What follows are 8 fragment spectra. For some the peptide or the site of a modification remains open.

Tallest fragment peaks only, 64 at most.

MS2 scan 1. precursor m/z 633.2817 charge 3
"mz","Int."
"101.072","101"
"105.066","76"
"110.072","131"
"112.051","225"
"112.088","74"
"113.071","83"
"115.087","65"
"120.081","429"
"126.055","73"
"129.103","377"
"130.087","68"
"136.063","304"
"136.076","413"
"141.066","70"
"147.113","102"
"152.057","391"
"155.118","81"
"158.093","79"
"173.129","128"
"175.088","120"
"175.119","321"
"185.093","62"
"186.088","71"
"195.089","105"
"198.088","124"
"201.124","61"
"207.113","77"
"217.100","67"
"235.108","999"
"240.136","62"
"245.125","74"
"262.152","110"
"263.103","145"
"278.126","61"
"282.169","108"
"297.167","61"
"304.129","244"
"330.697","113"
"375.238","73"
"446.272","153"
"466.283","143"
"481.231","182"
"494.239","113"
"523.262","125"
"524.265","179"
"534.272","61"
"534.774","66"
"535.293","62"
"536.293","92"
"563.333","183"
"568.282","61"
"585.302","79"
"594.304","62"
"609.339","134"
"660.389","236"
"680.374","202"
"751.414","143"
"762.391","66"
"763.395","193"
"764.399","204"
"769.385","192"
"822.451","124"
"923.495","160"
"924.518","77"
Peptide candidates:
- DFSS(+79.97)GSGEKTAAAYAISR	40%
- DFS(+79.97)SGSGEKTAAAYAISR	30%
- DFSSGS(+79.97)GEKTAAAYAISR	25%
The doubt is over which residue is modified.
Assigned peaks, assuming the first: R-NH3 immonium = 112.088 | F immonium = 120.081 | Y immonium = 136.076 | y1-NH3 = 158.093 | y1 = 175.119 | a2 = 235.108 | y2-NH3 = 245.125 | y2 = 262.152 | b2 = 263.103 | y3 = 375.238 | y4 = 446.272 | y5 = 609.339 | y6 = 680.374 | y7 = 751.414 | y16-H3PO4^2 = 769.385 | y8 = 822.451 | y9 = 923.495

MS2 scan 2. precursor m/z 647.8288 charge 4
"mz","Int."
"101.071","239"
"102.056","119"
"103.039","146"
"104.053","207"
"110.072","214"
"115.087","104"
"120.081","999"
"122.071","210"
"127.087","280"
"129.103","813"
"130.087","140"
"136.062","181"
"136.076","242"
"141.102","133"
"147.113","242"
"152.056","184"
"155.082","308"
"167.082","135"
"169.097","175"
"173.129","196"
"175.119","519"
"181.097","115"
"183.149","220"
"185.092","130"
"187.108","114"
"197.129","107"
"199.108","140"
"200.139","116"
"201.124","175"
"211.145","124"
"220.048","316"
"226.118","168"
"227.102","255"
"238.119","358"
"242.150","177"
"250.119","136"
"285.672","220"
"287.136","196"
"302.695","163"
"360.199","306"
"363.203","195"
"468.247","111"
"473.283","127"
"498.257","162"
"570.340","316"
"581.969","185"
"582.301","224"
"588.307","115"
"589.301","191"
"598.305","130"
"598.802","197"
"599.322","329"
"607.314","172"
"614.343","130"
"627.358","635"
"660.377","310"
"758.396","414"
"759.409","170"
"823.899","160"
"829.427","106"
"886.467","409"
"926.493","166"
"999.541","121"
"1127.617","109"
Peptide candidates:
- LPSPPPAPEIQIGPTS(+79.97)PAMGPIANR	95%
Chemical formula: C112H183N30O36PS
Theoretical neutral mass: 2587.2870 Da
Explained intensity: 38%
Residues whose order the peaks leave open: L1-P2, S3-A7, P8-E9, I12-S16, A23-N24
Assigned peaks: Q immonium = 101.071 | E immonium = 102.056 | M immonium = 104.053 | y1 = 175.119 | a2 = 183.149 | b2 = 211.145 | y5^2 = 285.672 | y3 = 360.199 | int. PPPA = 363.203 | int. PEIQ = 468.247 | y4 = 473.283 | y10-H3PO4^2 = 498.257 | y5 = 570.340 | int. PPPAPE = 589.301 | y6 = 627.358 | b7 = 660.377 | y7 = 758.396 | y7+i = 759.409 | y8 = 829.427 | b9 = 886.467 | y9 = 926.493 | b10 = 999.541 | b11 = 1127.617

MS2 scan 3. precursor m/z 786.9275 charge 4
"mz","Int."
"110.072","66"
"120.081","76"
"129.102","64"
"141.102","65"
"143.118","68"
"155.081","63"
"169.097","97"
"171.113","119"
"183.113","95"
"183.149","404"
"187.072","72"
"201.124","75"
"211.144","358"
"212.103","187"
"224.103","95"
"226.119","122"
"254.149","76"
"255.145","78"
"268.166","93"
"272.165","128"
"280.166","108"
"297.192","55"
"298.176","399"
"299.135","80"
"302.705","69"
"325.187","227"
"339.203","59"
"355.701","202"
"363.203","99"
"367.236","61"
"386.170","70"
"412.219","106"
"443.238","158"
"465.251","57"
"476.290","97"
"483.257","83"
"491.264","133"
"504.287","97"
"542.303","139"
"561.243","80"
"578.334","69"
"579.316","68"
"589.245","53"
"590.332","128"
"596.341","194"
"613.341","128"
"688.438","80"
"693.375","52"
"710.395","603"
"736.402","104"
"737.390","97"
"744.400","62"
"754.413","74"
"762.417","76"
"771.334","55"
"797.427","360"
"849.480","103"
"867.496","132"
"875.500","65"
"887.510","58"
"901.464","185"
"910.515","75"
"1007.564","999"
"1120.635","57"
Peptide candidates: none found

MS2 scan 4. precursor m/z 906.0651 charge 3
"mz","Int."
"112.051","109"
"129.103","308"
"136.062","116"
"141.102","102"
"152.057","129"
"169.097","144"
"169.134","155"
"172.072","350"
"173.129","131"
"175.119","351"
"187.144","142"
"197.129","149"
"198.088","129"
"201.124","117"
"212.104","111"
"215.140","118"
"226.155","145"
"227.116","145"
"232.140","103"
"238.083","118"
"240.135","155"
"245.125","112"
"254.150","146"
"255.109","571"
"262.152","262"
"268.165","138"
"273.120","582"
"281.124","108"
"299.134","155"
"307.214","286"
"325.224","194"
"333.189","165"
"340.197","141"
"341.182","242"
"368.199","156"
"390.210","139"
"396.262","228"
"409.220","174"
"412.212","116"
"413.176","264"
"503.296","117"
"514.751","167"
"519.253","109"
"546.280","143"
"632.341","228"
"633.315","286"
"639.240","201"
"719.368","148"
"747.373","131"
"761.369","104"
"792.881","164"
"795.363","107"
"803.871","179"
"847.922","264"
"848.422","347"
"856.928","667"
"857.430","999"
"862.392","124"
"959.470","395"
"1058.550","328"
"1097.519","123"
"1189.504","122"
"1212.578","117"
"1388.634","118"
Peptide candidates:
- GNTLASIAS(+79.97)VPSNNPSS(+79.97)PTQSHFSR	30%
- GNTLAS(+79.97)IASVPSNNPSS(+79.97)PTQSHFSR	30%
- GNTLASIASVPS(+79.97)NNPSS(+79.97)PTQSHFSR	20%
- anything else	20%
The doubt is over which residue is modified.
Assigned peaks, assuming the first: b2 = 172.072 | y1 = 175.119 | a3 = 245.125 | b3-H2O = 255.109 | y2 = 262.152 | b3 = 273.120 | int. PSN-H2O = 281.124 | int. PSN = 299.134 | y3 = 409.220 | int. PSNN = 413.176 | y9-H3PO4^2 = 514.751 | y4 = 546.280 | y5 = 633.315 | y6 = 761.369 | y8 = 959.470 | y11-H3PO4 = 1212.578 | b14-H2O = 1388.634

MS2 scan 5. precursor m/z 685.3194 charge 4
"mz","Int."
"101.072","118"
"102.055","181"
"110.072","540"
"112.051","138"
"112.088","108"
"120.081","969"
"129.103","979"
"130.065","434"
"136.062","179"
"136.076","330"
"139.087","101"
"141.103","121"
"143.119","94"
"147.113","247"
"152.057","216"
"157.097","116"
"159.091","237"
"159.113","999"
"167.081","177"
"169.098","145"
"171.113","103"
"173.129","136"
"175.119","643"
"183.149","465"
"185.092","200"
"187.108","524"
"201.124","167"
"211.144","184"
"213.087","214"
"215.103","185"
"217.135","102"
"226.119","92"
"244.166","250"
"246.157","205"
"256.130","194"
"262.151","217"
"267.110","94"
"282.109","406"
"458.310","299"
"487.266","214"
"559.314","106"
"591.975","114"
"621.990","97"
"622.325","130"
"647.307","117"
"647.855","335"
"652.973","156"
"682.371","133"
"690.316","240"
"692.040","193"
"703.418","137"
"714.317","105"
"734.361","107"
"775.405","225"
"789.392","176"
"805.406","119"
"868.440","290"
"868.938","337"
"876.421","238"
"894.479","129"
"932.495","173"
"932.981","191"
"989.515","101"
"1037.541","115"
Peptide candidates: unidentified

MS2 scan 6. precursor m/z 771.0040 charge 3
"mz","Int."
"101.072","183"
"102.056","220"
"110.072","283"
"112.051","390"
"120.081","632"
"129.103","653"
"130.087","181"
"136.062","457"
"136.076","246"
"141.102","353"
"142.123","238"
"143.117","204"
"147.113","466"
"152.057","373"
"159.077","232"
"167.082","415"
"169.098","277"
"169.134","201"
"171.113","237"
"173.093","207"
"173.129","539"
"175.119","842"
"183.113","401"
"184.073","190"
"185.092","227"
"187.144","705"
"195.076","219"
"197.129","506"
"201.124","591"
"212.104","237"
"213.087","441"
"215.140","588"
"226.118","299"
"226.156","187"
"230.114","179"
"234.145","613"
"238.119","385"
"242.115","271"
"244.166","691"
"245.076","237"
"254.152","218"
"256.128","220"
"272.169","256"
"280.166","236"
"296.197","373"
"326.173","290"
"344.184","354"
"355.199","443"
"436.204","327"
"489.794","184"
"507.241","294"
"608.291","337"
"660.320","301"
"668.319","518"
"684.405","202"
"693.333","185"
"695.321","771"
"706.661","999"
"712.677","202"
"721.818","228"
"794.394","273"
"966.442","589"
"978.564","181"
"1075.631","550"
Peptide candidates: unknown

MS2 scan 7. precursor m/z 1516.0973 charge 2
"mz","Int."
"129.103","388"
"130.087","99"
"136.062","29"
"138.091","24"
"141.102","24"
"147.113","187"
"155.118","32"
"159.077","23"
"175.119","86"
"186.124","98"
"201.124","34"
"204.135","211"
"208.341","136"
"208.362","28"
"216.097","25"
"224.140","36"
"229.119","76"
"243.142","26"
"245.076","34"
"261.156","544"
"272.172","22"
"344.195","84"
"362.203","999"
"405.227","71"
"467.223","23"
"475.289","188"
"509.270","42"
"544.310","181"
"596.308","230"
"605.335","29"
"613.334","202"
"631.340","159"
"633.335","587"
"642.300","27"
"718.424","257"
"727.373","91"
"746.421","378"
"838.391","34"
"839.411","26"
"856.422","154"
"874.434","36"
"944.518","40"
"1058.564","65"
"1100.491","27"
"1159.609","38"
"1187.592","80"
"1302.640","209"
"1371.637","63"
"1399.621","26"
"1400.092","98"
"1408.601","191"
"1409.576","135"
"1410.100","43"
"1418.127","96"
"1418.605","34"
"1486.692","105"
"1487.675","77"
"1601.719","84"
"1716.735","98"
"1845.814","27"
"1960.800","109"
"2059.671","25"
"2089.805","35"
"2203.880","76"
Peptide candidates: no reliable match

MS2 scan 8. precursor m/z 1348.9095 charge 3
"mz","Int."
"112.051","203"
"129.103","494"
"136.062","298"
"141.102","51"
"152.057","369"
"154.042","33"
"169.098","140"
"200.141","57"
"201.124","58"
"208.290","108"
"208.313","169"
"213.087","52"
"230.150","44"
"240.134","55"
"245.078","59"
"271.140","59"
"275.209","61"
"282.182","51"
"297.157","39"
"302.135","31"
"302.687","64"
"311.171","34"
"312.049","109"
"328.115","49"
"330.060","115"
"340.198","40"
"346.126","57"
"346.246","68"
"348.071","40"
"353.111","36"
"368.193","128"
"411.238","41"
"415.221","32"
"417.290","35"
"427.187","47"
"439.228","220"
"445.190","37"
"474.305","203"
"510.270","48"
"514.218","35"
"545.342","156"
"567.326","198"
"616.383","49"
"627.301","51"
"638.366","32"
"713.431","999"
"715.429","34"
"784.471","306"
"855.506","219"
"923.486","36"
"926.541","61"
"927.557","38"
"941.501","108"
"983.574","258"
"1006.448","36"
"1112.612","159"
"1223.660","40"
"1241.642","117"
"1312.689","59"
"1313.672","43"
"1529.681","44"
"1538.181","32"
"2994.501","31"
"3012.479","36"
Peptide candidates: unidentified

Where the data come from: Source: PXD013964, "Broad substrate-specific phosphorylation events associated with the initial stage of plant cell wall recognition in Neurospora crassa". organism=Neurospora crassa. The mass spectrometer was Q Exactive.